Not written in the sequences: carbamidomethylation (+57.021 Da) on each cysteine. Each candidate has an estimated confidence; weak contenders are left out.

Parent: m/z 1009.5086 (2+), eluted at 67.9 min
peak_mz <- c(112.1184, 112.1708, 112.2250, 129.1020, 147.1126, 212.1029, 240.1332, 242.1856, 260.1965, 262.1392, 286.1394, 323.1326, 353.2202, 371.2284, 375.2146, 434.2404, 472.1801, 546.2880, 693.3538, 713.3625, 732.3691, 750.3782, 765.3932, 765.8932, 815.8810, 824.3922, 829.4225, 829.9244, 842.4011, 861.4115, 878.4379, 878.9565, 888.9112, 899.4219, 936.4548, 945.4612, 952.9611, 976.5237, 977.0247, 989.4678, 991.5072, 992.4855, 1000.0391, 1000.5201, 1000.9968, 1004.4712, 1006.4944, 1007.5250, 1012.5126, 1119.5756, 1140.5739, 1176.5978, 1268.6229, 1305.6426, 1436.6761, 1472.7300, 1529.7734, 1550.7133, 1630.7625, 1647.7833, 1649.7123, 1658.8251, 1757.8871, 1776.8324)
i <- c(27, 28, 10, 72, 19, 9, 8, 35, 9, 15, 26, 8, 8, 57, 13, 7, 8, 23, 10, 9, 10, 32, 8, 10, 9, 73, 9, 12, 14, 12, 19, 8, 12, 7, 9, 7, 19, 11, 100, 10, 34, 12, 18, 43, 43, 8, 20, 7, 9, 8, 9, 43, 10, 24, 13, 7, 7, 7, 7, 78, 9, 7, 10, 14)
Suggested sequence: IKEPNMEGLQQGFGNLDK, probability 0.99
Modified residues: none | Chemical formula: C87H140N24O29S | Error: +4.3 ppm | Explained intensity: 62% | Protein: Formate--tetrahydrofolate ligase (fhs, A0A6N2U0T6) | Residues: 344-361 | Protein's organism: Bacteroides intestinalis | Residues the ladder does not order: G14-L16
Fragment ions: 129.1020 y1-H2O | 147.1126 y1 | 212.1029 internal PN | 242.1856 b2 | 262.1392 y2 | 353.2202 b3-H2O | 371.2284 b3 | 546.2880 y5 | 693.3538 y6 | 713.3625 b6 | 732.3691 y7-H2O | 750.3782 y7 | 815.8810 y15-NH3^2 | 824.3922 y15^2 | 842.4011 b7 | 861.4115 y8-NH3 | 878.4379 y8 | 888.9112 y16^2 | 899.4219 b8 | 936.4548 b17^2 | 952.9611 y17^2 | 989.4678 y9-NH3 | 1000.9968 precursor-NH3^2 | 1006.4944 y9 | 1012.5126 b9 | 1119.5756 y10 | 1140.5739 b10 | 1176.5978 y11 | 1268.6229 b11 | 1305.6426 y12 | 1436.6761 y13 | 1472.7300 b13 | 1550.7133 y14 | 1630.7625 y15-NH3 | 1647.7833 y15 | 1776.8324 y16

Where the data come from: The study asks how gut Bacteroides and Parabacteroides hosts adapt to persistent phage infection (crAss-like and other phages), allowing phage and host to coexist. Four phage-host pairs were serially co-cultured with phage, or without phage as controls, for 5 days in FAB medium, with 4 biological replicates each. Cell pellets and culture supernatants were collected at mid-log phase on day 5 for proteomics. Digestion was done with trypsin. Data were collected with HCD fragmentation on Orbitrap Exploris 480.